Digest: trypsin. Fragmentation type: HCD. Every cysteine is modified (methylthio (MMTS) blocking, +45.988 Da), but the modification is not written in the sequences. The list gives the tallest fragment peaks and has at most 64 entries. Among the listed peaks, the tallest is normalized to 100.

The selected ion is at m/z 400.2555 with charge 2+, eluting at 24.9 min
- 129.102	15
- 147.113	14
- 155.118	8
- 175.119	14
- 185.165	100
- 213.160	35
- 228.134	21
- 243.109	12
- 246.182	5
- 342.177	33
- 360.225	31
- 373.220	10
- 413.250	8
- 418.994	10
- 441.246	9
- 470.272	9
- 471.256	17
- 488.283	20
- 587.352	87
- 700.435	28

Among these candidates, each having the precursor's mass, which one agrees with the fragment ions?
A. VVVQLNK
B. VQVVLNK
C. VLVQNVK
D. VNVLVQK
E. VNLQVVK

C, sequence VLVQNVK.

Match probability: 99%
Ions assigned: y1-18 (129.102) | y1 (147.113) | a2 (185.165) | b2 (213.160) | internal VQ (228.134) | internal QN (243.109) | y2 (246.182) | internal VQN (342.177) | y3 (360.225) | internal VQNV (441.246) | y4-18 (470.272) | y4-17 (471.256) | y4 (488.283) | y5 (587.352) | y6 (700.435)